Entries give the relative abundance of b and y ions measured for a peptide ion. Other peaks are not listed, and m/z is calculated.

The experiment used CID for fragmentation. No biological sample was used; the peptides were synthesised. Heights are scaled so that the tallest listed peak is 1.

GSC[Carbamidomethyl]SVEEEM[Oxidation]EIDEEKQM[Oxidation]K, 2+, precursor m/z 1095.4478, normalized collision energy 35
```
550.302,0.333 <y4>
679.344,0.333 <y5>
808.387,1.000 <y6>
850.355,0.333 <y13++>
923.414,0.833 <y7>
943.406,0.333 <y15++>
1023.421,0.667 <y16++>
1036.498,0.500 <y8>
1165.541,0.167 <y9>
1267.482,0.167 <b11>
1312.576,0.167 <y10>
1382.509,0.333 <b12>
1441.619,0.167 <y11>
1570.661,0.167 <y12>
```

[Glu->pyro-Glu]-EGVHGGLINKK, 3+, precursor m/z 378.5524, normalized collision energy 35
```
147.113,0.090 <y1>
169.061,0.020 <b2>
195.129,0.040 <y3++>
231.608,0.020 <b5++>
251.671,0.210 <y4++>
260.119,0.030 <b6++>
268.129,0.010 <b3>
275.208,0.080 <y2>
308.213,0.040 <y5++>
316.661,0.010 <b7++>
336.724,0.090 <y6++>
365.235,1.000 <y7++>
389.251,0.580 <y3>
405.188,0.200 <b4>
430.225,0.020 <b9++>
433.764,0.400 <y8++>
462.210,0.030 <b5>
483.298,0.030 <y9++>
494.272,0.070 <b10++>
502.335,0.360 <y4>
511.809,0.030 <y10++>
519.231,0.540 <b6>
615.419,0.020 <y5>
632.315,0.800 <b7>
729.462,0.010 <y7>
745.399,0.080 <b8>
859.442,0.020 <b9>
```

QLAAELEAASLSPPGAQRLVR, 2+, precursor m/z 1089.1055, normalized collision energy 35
```
711.912,0.070 <y14++>
832.976,0.100 <y16++>
897.468,0.020 <b9>
933.016,0.020 <y18++>
968.534,0.030 <y19++>
993.595,0.060 <y9>
1002.050,0.020 <b20++>
1025.076,0.070 <y20++>
1080.627,1.000 <y10>
1193.711,0.010 <y11>
1280.743,0.010 <y12>
1422.818,0.030 <y14>
```

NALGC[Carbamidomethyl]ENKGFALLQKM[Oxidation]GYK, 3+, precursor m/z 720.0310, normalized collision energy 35
```
299.171,0.150 <b3>
310.176,0.050 <y2>
356.193,0.040 <b4>
367.198,0.020 <y3>
442.239,0.030 <y7++>
444.206,0.010 <b8++>
472.716,0.020 <b9++>
498.781,0.050 <y8++>
514.233,0.050 <y4>
516.224,0.040 <b5>
534.299,0.060 <y9++>
546.251,0.020 <b10++>
581.769,0.030 <b11++>
607.834,0.050 <y10++>
636.344,0.110 <y11++>
638.311,0.070 <b12++>
642.328,0.080 <y5>
645.266,0.070 <b6>
694.853,0.090 <b13++>
700.392,0.180 <y12++>
757.413,0.110 <y13++>
759.309,0.040 <b7>
770.387,0.090 <y6>
821.935,0.150 <y14++>
822.930,0.040 <b15++>
883.471,0.100 <y7>
887.404,0.020 <b8>
896.448,0.020 <b16++>
901.950,0.410 <y15++>
924.958,0.060 <b17++>
930.461,1.000 <y16++>
944.425,0.010 <b9>
987.003,0.870 <y17++>
996.555,0.050 <y8>
1006.490,0.060 <b18++>
1022.521,0.060 <y18++>
1067.592,0.020 <y9>
1091.494,0.020 <b10>
1162.531,0.020 <b11>
1275.615,0.010 <b12>
```

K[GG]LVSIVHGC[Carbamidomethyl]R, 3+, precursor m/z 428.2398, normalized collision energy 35
```
175.119,0.030 <y1>
196.589,0.010 <y3++>
265.119,0.460 <y4++>
314.653,0.120 <y5++>
328.211,0.070 <b5++>
335.150,0.020 <y2>
356.229,0.180 <b2>
371.195,0.120 <y6++>
392.171,0.390 <y3>
414.711,0.350 <y7++>
446.274,0.150 <b7++>
455.298,0.130 <b3>
464.245,1.000 <y8++>
474.785,0.030 <b8++>
520.787,0.270 <y9++>
529.230,0.440 <y4>
542.330,0.070 <b4>
554.800,0.020 <b9++>
628.298,0.100 <y5>
655.414,0.190 <b5>
741.382,0.010 <y6>
754.482,0.150 <b6>
828.414,0.030 <y7>
```

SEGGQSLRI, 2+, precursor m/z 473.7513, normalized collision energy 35
```
217.082,0.370 <b2>
274.103,0.050 <b3>
288.203,0.100 <y2>
331.125,0.030 <b4>
365.714,0.040 <y7++>
401.287,0.080 <y3>
408.204,0.170 <b8++>
430.235,0.030 <y8++>
459.183,0.070 <b5>
488.319,0.330 <y4>
546.215,0.010 <b6>
616.378,0.080 <y5>
659.299,0.020 <b7>
673.399,0.090 <y6>
730.421,1.000 <y7>
815.401,0.050 <b8>
```

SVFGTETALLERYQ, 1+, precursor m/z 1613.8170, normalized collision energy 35
```
466.241,0.120 <y3>
595.283,0.020 <y4>
708.367,0.030 <y5>
793.373,0.020 <b8>
821.452,0.080 <y6>
892.489,0.100 <y7>
906.457,0.030 <b9>
993.536,0.780 <y8>
1019.541,0.040 <b10>
1122.579,0.080 <y9>
1148.583,0.040 <b11>
1223.627,0.060 <y10>
1280.648,0.200 <y11>
1304.684,1.000 <b12>
1427.717,0.150 <y12>
1467.748,0.650 <b13>
1526.785,0.030 <y13>
```

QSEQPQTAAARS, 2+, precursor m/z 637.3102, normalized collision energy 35
```
216.098,0.020 <b2>
262.151,0.061 <y2>
333.188,0.102 <y3>
345.140,0.082 <b3>
401.214,0.102 <y8++>
404.225,0.265 <y4>
465.244,0.041 <y9++>
473.199,0.082 <b4>
475.262,0.143 <y5>
529.765,0.020 <y10++>
570.252,0.102 <b5>
573.281,0.041 <y11++>
576.310,0.449 <y6>
584.789,0.837 <b11++>
799.358,0.041 <b7>
801.421,1.000 <y8>
870.395,0.061 <b8>
929.480,0.102 <y9>
941.432,0.041 <b9>
1058.522,0.061 <y10>
```

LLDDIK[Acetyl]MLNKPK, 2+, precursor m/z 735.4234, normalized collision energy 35
```
227.175,0.040 <b2>
244.166,0.170 <y2>
342.202,0.090 <b3>
372.261,0.150 <y3>
436.233,0.030 <b7++>
450.770,0.040 <y7++>
457.229,0.210 <b4>
486.303,0.250 <y4>
492.775,0.020 <b8++>
507.312,0.230 <y8++>
549.797,0.020 <b9++>
564.826,0.410 <y9++>
570.313,0.140 <b5>
599.388,0.290 <y5>
613.844,0.090 <b10++>
622.339,1.000 <y10++>
662.371,0.020 <b11++>
678.881,0.470 <y11++>
730.428,0.130 <y6>
740.419,0.080 <b6>
871.459,0.200 <b7>
900.534,0.860 <y7>
984.543,0.120 <b8>
1013.618,0.250 <y8>
1098.586,0.110 <b9>
1128.645,0.170 <y9>
1226.681,0.230 <b10>
1243.672,0.420 <y10>
1323.734,0.060 <b11>
1356.755,0.020 <y11>
```

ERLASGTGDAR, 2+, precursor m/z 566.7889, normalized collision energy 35
```
175.119,0.020 <y1>
246.156,0.610 <y2>
286.151,0.020 <b2>
502.268,0.190 <y10++>
519.252,0.010 <y5>
576.274,0.010 <y6>
663.306,0.030 <y7>
734.343,0.020 <y8>
847.427,0.050 <y9>
887.422,1.000 <b9>
958.459,0.020 <b10>
```

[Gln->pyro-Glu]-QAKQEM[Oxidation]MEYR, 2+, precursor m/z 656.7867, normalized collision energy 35
```
311.171,0.160 <b3>
338.182,1.000 <y2>
373.154,0.030 <y5++>
423.678,0.030 <b7++>
437.675,0.010 <y6++>
439.230,0.200 <b4>
467.225,0.250 <y3>
488.199,0.020 <b8++>
501.705,0.050 <y7++>
565.752,0.510 <y8++>
568.273,0.180 <b5>
569.731,0.040 <b9++>
598.265,0.350 <y4>
601.271,0.050 <y9++>
715.308,0.050 <b6>
745.301,0.480 <y5>
846.348,0.040 <b7>
874.343,0.740 <y6>
975.391,0.370 <b8>
1002.402,0.470 <y7>
1138.454,0.070 <b9>
```

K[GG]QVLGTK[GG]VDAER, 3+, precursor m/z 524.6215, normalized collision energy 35
```
175.119,0.070 <y1>
186.106,0.010 <b2++>
295.151,0.020 <y5++>
304.162,0.060 <y2>
371.204,0.140 <b2>
375.199,0.270 <y3>
416.220,0.320 <y6++>
466.743,0.300 <y7++>
470.272,0.310 <b3>
490.226,0.970 <y4>
492.285,0.560 <b7++>
495.254,0.390 <y8++>
541.819,0.210 <b8++>
551.796,0.110 <y9++>
583.356,0.340 <b4>
589.294,1.000 <y5>
599.333,0.150 <b9++>
601.330,0.240 <y10++>
634.852,0.050 <b10++>
640.378,0.140 <b5>
665.360,0.060 <y11++>
699.373,0.060 <b11++>
741.425,0.230 <b6>
831.432,0.050 <y6>
983.563,0.010 <b7>
989.501,0.020 <y8>
```

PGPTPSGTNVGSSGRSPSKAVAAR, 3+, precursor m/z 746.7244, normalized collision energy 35
```
353.182,0.030 <b4>
594.288,0.010 <b7>
637.352,0.010 <y13++>
665.863,0.050 <y14++>
676.831,0.010 <b15++>
695.336,0.190 <b8>
702.426,0.030 <y7>
715.397,0.030 <y15++>
720.347,0.010 <b16++>
772.419,0.040 <y16++>
799.478,0.020 <y8>
822.942,0.020 <y17++>
851.453,0.110 <y18++>
886.510,0.030 <y9>
894.969,0.130 <y19++>
943.496,1.000 <y20++>
994.019,0.120 <y21++>
1032.527,0.030 <b23++>
1042.612,0.100 <y10>
1071.057,0.130 <y23++>
```